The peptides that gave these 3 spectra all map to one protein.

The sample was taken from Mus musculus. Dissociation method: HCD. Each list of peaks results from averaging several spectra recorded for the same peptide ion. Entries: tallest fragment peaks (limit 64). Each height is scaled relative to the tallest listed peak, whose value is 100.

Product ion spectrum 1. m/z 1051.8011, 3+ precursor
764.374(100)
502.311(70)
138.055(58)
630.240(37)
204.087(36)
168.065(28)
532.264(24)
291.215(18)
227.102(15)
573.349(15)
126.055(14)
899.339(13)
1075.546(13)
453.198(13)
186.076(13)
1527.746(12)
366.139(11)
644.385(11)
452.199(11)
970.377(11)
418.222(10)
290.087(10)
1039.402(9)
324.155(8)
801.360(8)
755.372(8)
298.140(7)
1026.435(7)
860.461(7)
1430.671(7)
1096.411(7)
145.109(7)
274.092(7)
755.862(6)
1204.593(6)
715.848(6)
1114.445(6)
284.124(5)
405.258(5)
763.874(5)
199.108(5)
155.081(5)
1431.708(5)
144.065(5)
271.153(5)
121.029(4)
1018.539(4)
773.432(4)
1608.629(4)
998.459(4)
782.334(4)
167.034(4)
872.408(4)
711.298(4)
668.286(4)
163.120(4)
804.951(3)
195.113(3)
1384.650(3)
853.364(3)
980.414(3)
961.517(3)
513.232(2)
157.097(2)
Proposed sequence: [+144.1021]-GS[+79.9663]FNPGDASGPEAAGSPPEEGGTSEAAPNK[+144.1021] (99%)
Ions assigned:
764.374(100) y14++
502.311(70) y3
138.055(58) unassigned
630.240(37) b4
204.087(36) unassigned
168.065(28) unassigned
532.264(24) b4-H3PO4
291.215(18) y1
227.102(15) int. PE
573.349(15) y4
126.055(14) unassigned
899.339(13) b7
1075.546(13) y10
453.198(13) int. PPEE
186.076(13) unassigned
1527.746(12) y14
366.139(11) unassigned
644.385(11) y5
452.199(11) unassigned
970.377(11) b8
418.222(10) b3-H3PO4
290.087(10) unassigned
1039.402(9) b9-H2O
324.155(8) int. PPE
801.360(8) b7-H3PO4
755.372(8) y14-H2O++
298.140(7) int. PEA
1026.435(7) unassigned
860.461(7) y7
1430.671(7) unassigned
1096.411(7) b10-H2O
145.109(7) whole tag
274.092(7) unassigned
755.862(6) y14-NH3++
1204.593(6) y11
715.848(6) y13++
1114.445(6) b10
284.124(5) int. GPE
405.258(5) y2
763.874(5) unassigned
199.108(5) int. PE-CO
155.081(5) int. PG
1431.708(5) unassigned
144.065(5) unassigned
271.153(5) b2-H3PO4
121.029(4) unassigned
1018.539(4) y9
773.432(4) y6
1608.629(4) b16-H2O
998.459(4) unassigned
782.334(4) unassigned
167.034(4) unassigned
872.408(4) b8-H3PO4
711.298(4) unassigned
668.286(4) unassigned
163.120(4) unassigned
804.951(3) unassigned
195.113(3) int. PP
1384.650(3) unassigned
853.364(3) unassigned
980.414(3) unassigned
961.517(3) y8
513.232(2) int. PEAAGS
157.097(2) unassigned

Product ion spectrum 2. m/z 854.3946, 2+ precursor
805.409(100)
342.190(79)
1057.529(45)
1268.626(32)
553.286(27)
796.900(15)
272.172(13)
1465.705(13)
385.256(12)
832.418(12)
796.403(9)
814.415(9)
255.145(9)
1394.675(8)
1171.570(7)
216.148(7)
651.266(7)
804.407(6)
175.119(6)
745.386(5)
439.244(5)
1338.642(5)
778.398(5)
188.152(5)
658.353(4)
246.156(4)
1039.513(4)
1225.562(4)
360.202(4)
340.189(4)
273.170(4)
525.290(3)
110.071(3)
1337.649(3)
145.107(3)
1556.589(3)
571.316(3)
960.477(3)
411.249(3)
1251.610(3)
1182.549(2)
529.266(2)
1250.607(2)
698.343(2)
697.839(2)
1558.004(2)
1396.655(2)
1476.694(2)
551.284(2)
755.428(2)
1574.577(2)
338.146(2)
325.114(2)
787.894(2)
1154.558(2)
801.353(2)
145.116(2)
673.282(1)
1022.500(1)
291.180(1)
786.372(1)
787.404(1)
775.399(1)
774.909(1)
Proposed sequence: [+144.1021]-AGS[+79.9663]PNPQSSSGELPR (99%)
Ions assigned:
805.409(100) prec-H3PO4++
342.190(79) b3-H3PO4
1057.529(45) y10
1268.626(32) y12
553.286(27) b5-H3PO4
796.900(15) unassigned
272.172(13) y2
1465.705(13) unassigned
385.256(12) y3
832.418(12) y8
796.403(9) unassigned
814.415(9) unassigned
255.145(9) y2-NH3
1394.675(8) y14-H3PO4
1171.570(7) y11
216.148(7) b1
651.266(7) b5
804.407(6) unassigned
175.119(6) y1
745.386(5) y7
439.244(5) b4-H3PO4
1338.642(5) b13-H3PO4
778.398(5) b7-H3PO4
188.152(5) a1
658.353(4) y6
246.156(4) unassigned
1039.513(4) unassigned
1225.562(4) b12-H3PO4
360.202(4) unassigned
340.189(4) int. ELP
273.170(4) b2
525.290(3) unassigned
110.071(3) unassigned
1337.649(3) y13-H3PO4
145.107(3) whole tag
1556.589(3) unassigned
571.316(3) y5
960.477(3) y9
411.249(3) unassigned
1251.610(3) y12-H2O 13C
1182.549(2) unassigned
529.266(2) y10++
1250.607(2) y12-H2O
698.343(2) y14-H3PO4++ 13C
697.839(2) y14-H3PO4++
1558.004(2) unassigned
1396.655(2) unassigned
1476.694(2) unassigned
551.284(2) unassigned
755.428(2) unassigned
1574.577(2) unassigned
338.146(2) unassigned
325.114(2) unassigned
787.894(2) unassigned
1154.558(2) unassigned
801.353(2) unassigned
145.116(2) unassigned
673.282(1) unassigned
1022.500(1) unassigned
291.180(1) unassigned
786.372(1) unassigned
787.404(1) unassigned
775.399(1) unassigned
774.909(1) unassigned

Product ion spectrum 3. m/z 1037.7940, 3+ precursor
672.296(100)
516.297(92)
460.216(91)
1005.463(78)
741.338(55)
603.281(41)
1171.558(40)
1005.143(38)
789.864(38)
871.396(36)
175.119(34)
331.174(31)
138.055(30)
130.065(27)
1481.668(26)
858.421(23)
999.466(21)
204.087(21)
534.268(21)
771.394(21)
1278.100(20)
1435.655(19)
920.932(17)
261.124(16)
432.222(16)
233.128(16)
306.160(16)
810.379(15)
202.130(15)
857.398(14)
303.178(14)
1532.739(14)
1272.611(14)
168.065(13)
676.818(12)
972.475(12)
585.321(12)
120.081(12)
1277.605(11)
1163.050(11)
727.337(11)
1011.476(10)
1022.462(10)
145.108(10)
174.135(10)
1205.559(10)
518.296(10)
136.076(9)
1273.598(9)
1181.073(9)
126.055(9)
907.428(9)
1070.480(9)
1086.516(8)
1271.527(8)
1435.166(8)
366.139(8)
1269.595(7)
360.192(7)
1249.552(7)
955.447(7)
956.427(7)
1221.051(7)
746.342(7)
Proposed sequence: [+144.1021]-GEEPDVRYDFEPYVSNNSWS[+79.9663]PIMR (98%)
Ions assigned:
672.296(100) b5
516.297(92) y4
460.216(91) b3
1005.463(78) prec-H3PO4+++ 13C
741.338(55) b11++
603.281(41) b9++
1171.558(40) y19-H3PO4++
1005.143(38) prec-H3PO4+++
789.864(38) b12++
871.396(36) b13++
175.119(34) y1
331.174(31) b2
138.055(30) unassigned
130.065(27) unassigned
1481.668(26) b11
858.421(23) unassigned
999.466(21) unassigned
204.087(21) unassigned
534.268(21) int. DVRY
771.394(21) unassigned
1278.100(20) y21-H3PO4++ 13C
1435.655(19) unassigned
920.932(17) b14++
261.124(16) int. PY
432.222(16) a3
233.128(16) int. PY-CO
306.160(16) y2
810.379(15) unassigned
202.130(15) b1
857.398(14) unassigned
303.178(14) a2
1532.739(14) y13-H3PO4
1272.611(14) y11-H3PO4
168.065(13) unassigned
676.818(12) b10++
972.475(12) y8-H3PO4
585.321(12) y5-H3PO4
120.081(12) imm F
1277.605(11) y21-H3PO4++
1163.050(11) unassigned
727.337(11) unassigned
1011.476(10) unassigned
1022.462(10) unassigned
145.108(10) whole tag
174.135(10) a1
1205.559(10) b9
518.296(10) unassigned
136.076(9) imm Y
1273.598(9) y11-H3PO4 13C
1181.073(9) unassigned
126.055(9) unassigned
907.428(9) unassigned
1070.480(9) unassigned
1086.516(8) y9-H3PO4
1271.527(8) y10
1435.166(8) unassigned
366.139(8) unassigned
1269.595(7) unassigned
360.192(7) int. PYV
1249.552(7) b20-H3PO4++
955.447(7) b15-H2O++
956.427(7) unassigned
1221.051(7) unassigned
746.342(7) int. PDVRYD

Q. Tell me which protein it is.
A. Rho GTPase-activating protein 45 (Arhgap45, Q3TBD2).

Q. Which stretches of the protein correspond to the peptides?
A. AGSPNPQSSSGELPR (21-35), GEEPDVRYDFEPYVSNNSWSPIMR (549-572), GSFNPGDASGPEAAGSPPEEGGTSEAAPNK (576-605).

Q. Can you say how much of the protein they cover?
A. They account for 69 of the protein's 1116 residues (6%).